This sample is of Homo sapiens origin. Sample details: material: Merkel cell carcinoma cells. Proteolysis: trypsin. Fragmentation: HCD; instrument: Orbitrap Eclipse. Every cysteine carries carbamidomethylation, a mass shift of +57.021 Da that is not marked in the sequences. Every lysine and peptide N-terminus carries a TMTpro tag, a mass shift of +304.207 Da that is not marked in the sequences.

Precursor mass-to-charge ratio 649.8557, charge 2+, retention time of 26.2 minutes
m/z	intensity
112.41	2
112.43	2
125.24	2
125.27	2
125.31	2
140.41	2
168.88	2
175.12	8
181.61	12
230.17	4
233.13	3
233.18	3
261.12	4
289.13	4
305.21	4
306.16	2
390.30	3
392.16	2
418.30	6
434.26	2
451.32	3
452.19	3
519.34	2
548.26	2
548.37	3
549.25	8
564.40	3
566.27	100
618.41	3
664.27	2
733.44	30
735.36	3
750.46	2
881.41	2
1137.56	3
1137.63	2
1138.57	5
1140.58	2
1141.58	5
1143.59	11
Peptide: LTVDPYMR
Confidence in the match: 0.99
Calculated mass: 1297.7025 Da; Error: -4.3 ppm; Matched intensity: 72%; Backbone bonds with an ion: 6 of 7; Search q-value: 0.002; From protein: Prostaglandin reductase 1 (PTGR1, Q14914); Residues: 44-51; Neutral mass: 1297.697 Da; Residues the ladder does not order: P5-Y6
Fragment ions: 175.12 y1 | 233.13 internal PY-28 | 261.12 internal PY | 289.13 y2-17 | 305.21 tag ion | 306.16 y2 | 390.30 a1 | 392.16 internal PYM | 418.30 b1 | 452.19 y3-17 | 519.34 b2 | 548.26 y4-18 | 549.25 y4-17 | 566.27 y4 | 618.41 b3 | 664.27 y5-17 | 733.44 b4 | 881.41 y7